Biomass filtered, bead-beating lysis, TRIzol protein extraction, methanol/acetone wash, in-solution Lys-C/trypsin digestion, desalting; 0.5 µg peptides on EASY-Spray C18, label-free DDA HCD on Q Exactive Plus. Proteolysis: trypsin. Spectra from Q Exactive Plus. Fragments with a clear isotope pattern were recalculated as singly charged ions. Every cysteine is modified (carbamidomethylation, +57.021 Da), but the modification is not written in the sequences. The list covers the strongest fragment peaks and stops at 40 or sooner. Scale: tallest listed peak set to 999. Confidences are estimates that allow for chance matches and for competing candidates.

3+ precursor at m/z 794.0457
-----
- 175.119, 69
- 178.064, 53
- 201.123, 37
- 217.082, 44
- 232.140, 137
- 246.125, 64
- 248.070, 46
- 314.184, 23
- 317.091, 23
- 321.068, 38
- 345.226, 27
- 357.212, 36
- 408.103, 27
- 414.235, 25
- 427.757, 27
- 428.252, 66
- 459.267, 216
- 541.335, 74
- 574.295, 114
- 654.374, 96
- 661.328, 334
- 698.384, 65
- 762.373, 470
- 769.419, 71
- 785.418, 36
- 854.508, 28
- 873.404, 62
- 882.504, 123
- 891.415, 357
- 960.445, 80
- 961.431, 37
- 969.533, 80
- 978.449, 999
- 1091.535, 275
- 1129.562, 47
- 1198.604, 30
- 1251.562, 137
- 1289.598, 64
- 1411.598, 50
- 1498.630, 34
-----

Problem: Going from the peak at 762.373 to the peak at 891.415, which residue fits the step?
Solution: Peak-to-peak difference 129.042; matches glutamate (E), residue mass 129.043.

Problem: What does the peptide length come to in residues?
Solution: Residue count: 23.

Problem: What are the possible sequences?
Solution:
#1 AIKDLGGGGLSCCLSETSDNLGR: high

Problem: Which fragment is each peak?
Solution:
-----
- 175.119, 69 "y1"
- 178.064, 53 "?"
- 201.123, 37 "int LS"
- 217.082, 44 "int SE"
- 232.140, 137 "y2"
- 246.125, 64 "?"
- 248.070, 46 "int SC"
- 314.184, 23 "?"
- 317.091, 23 "?"
- 321.068, 38 "int CC"
- 345.226, 27 "y3"
- 357.212, 36 "int IKD"
- 408.103, 27 "int SCC"
- 414.235, 25 "int KDLG"
- 427.757, 27 "?"
- 428.252, 66 "b4"
- 459.267, 216 "y4"
- 541.335, 74 "b5"
- 574.295, 114 "y5"
- 654.374, 96 "?"
- 661.328, 334 "y6"
- 698.384, 65 "?"
- 762.373, 470 "y7"
- 769.419, 71 "b9"
- 785.418, 36 "?"
- 854.508, 28 "a10"
- 873.404, 62 "y8-H2O"
- 882.504, 123 "b10"
- 891.415, 357 "y8"
- 960.445, 80 "y9-H2O"
- 961.431, 37 "b19^2"
- 969.533, 80 "b11"
- 978.449, 999 "y9"
- 1091.535, 275 "y10"
- 1129.562, 47 "b12"
- 1198.604, 30 "?"
- 1251.562, 137 "y11"
- 1289.598, 64 "b13"
- 1411.598, 50 "y12"
- 1498.630, 34 "y13"
-----

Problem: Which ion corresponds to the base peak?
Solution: The signal at m/z 978.449 is annotated y9: the last 9 residues (SETSDNLGR), charge 1+.

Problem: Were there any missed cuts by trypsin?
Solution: After K3; 1 in total.

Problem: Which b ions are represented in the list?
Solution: b4, b5, b9, b10, b11, b12, b13 and b19.